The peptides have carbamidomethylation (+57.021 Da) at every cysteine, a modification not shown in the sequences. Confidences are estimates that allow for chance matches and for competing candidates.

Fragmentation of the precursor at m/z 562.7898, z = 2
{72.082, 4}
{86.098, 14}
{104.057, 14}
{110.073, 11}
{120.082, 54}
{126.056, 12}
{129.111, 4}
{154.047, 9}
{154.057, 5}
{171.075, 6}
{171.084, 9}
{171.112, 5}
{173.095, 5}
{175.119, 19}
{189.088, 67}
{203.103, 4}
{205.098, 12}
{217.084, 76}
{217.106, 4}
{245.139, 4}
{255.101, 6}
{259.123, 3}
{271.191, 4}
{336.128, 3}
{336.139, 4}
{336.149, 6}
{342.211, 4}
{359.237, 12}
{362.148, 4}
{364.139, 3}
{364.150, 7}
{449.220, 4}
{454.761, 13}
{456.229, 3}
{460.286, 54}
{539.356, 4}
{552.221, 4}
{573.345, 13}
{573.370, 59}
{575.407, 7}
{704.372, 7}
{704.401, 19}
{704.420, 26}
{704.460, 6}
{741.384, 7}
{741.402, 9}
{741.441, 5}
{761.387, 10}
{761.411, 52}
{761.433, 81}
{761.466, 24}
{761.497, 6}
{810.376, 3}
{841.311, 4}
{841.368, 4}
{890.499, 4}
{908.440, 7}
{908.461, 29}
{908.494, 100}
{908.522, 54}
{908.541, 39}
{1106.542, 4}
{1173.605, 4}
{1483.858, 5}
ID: SEFGMLTALR, secure, 99%
Elemental formula: C49H81N13O15S
Theoretical neutral mass: 1123.5696 Da
Bond coverage: 7 of 9
Protein: ATP-dependent 6-phosphofructokinase (pfkA, A0ABM9H484)
Order taken from the database: S1-E2, A8-L9
Ions assigned: 86.098 is imm L/I, 120.082 is imm F, 175.119 is y1, 189.088 is a2, 205.098 is internal-FG, 217.084 is b2, 336.139 is internal-FGM, 336.149 is a3, 342.211 is y3-NH3, 359.237 is y3, 364.150 is b3, 449.220 is internal-FGML, 454.761 is y8²⁺, 460.286 is y4, 552.221 is b5, 573.370 is y5, 704.420 is y6, 761.433 is y7, 890.499 is y8-H2O, 908.494 is y8

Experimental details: The specimen is from Streptomyces globisporus. Streptomyces isolates from the rhizosphere of wild medicinal plants are screened for novel bioactive compounds, with shotgun proteomics used to support discovery and characterization. Isolates were grown in ISP-4 broth for three days and their intracellular proteins were profiled. Sample conditions: material: mycelium; setting: rhizosphere isolate of wild medicinal plants; medium: ISP-4 broth; time: 3 days growth; extract: intracellular proteins, tryptic digest. Cleavage enzyme: trypsin. Spectrometer: TripleTOF 5600.